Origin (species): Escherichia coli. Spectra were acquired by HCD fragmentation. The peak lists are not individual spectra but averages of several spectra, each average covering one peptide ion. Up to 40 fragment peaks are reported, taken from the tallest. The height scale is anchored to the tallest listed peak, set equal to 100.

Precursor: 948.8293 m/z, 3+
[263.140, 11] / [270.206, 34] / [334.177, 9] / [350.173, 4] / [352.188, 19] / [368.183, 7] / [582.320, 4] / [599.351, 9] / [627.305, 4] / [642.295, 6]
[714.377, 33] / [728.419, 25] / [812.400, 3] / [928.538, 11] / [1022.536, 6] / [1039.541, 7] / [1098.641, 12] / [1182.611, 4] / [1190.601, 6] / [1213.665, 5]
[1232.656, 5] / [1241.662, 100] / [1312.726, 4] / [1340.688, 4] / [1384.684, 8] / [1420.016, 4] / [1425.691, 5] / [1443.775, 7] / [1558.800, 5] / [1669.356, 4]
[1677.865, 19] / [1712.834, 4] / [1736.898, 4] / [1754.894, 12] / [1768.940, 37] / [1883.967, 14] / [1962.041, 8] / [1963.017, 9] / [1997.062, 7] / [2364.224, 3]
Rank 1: M(ox)SKSKGNVIDPLDMVDGISLPELLEK
Match confidence: strong
Competing matches: none close
Modified residues: oxidation on M1
Chemical formula: C123H210N30O42S2
Calculated monoisotopic mass: 2843.4660 Da
Explained intensity: 51%
Backbone bonds with an ion: 11 of 25
Protein match: Valine--tRNA ligase (valS, P07118)
Protein positions: 555-580
Species: Escherichia coli
Assignments: 582.320 (internal-PELLE), 728.419 (y6), 928.538 (y8), 1098.641 (y10), 1213.665 (y11), 1232.656 (y23-H2O++), 1241.662 (y23++), 1312.726 (y12), 1340.688 (b25-H2O++), 1384.684 (b13-NH3), 1443.775 (y13), 1558.800 (y14), 1768.940 (y16), 1883.967 (y17), 1997.062 (y18)